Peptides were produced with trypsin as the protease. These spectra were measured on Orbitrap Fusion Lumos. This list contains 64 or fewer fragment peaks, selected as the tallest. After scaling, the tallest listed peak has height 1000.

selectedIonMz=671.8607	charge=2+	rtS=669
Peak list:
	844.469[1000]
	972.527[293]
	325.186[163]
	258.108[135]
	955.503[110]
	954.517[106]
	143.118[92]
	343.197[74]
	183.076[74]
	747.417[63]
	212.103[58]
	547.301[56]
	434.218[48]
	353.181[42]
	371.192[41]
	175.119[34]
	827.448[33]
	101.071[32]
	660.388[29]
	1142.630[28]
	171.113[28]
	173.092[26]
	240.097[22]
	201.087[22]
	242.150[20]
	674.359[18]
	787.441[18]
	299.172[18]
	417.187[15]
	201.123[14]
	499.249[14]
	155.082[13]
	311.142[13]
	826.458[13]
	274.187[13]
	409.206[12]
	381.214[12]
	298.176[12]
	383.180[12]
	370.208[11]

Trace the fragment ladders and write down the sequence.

Precursor: m/z 671.8607; charge: 2+; neutral mass: 1341.707 Da.

Beginning at water plus a proton (19.018), read the y ions from the C-terminus:
y1 175.119: +156.101 = R
y2 274.187: +99.068 = V
y3 434.218: +160.031 = C(+57.02)
y4 547.301: +113.083 = L/I
y5 660.388: +113.087 = L/I
y6 747.417: +87.029 = S
y7 844.469: +97.052 = P
y8 972.527: +128.058 = Q
y10 1142.630: +170.103 = a gap, perhaps A + V, or G + L/I
Mass difference, last y ion to MH+: 200.08 = a gap, perhaps A + E

b series, read from the N-terminus, beginning at a proton (1.007):
b2 201.087: +200.080 = a gap, perhaps A + E
b3 258.108: +57.021 = G
b4 371.192: +113.084 = L/I
b5 499.249: +128.057 = Q

Together the steps give (200.080 Da)GLQPSLLC(cam)VR, with each open stretch written as its mass. Any L could be I.

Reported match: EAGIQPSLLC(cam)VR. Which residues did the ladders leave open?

The gap of 200.080 is EA, calculated 200.080.
Whole peptide: calculated 1341.707 Da, measured 1341.707.

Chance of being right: 99%
Fragment ions: {"Q immonium": 101.071, "int GI-CO": 143.118, "int GI": 171.113, "a2": 173.092, "y1": 175.119, "b2-H2O": 183.076, "b2": 201.087, "int SL": 201.123, "b3-H2O": 240.097, "int IQ": 242.150, "b3": 258.108, "y2": 274.187, "int PSL": 298.176, "int GIQ": 299.172, "a4": 343.197, "b4-H2O": 353.181, "int AGIQ": 370.208, "b4": 371.192, "y3-NH3": 417.187, "y3": 434.218, "b5": 499.249, "y4": 547.301, "y5": 660.388, "y6": 747.417, "y7-H2O": 826.458, "y7-NH3": 827.448, "y7": 844.469, "y8-H2O": 954.517, "y8-NH3": 955.503, "y8": 972.527, "y10": 1142.630}